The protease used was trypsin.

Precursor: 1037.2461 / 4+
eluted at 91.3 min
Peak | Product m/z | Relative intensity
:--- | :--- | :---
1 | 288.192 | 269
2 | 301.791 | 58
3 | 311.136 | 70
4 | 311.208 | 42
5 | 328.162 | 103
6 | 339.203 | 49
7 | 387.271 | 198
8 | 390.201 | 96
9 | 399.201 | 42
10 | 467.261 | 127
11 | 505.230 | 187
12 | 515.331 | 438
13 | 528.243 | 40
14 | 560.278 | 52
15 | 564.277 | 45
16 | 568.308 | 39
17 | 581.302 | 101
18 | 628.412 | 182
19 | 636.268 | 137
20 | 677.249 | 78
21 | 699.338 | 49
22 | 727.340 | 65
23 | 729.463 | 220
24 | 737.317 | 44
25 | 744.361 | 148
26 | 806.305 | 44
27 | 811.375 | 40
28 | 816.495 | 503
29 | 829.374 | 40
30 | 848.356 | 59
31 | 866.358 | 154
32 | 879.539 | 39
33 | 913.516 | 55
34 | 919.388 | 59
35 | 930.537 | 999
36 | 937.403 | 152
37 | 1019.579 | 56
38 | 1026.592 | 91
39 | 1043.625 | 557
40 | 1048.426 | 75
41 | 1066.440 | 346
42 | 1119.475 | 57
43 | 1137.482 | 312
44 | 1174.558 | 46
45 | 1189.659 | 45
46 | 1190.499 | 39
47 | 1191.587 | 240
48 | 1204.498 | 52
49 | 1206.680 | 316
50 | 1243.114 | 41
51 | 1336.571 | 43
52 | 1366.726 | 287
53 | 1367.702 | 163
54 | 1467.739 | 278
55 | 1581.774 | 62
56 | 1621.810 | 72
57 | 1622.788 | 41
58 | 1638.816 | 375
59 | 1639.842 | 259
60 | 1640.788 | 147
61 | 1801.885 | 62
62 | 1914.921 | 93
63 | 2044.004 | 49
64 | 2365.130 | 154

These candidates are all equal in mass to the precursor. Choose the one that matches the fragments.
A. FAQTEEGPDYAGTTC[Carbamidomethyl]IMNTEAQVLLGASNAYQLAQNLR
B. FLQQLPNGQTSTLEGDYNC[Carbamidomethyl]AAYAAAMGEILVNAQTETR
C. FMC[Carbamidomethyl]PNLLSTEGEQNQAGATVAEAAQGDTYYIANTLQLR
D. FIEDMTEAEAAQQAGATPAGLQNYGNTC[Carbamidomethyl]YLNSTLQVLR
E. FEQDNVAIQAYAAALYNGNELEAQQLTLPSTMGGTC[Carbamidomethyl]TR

Option: D; peptide: FIEDMTEAEAAQQAGATPAGLQNYGNTC[Carbamidomethyl]YLNSTLQVLR. A count of matched b and y ions gives 0 for A, 0 for B, 0 for C, 24 for D and 0 for E.

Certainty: 99%
Annotated peaks: {"328.162": "int AQQ", "339.203": "int PAGL", "387.271": "y3", "390.201": "b3", "399.201": "int AAQQ", "467.261": "int PAGLQ", "505.230": "b4", "515.331": "y4", "581.302": "int PAGLQN", "628.412": "y5", "636.268": "b5", "729.463": "y6", "737.317": "b6", "816.495": "y7", "848.356": "b7-H2O", "866.358": "b7", "913.516": "y8-NH3", "919.388": "b8-H2O", "930.537": "y8", "937.403": "b8", "1026.592": "y9-NH3", "1043.625": "y9", "1048.426": "b9-H2O", "1066.440": "b9", "1119.475": "b10-H2O", "1137.482": "b10", "1189.659": "y10-NH3", "1190.499": "b11-H2O", "1191.587": "y21²⁺", "1206.680": "y10", "1336.571": "b12", "1366.726": "y11", "1467.739": "y12", "1621.810": "y14-NH3", "1638.816": "y14", "1640.788": "y31²⁺", "1801.885": "y15", "2044.004": "y17", "2365.130": "y21-NH3"}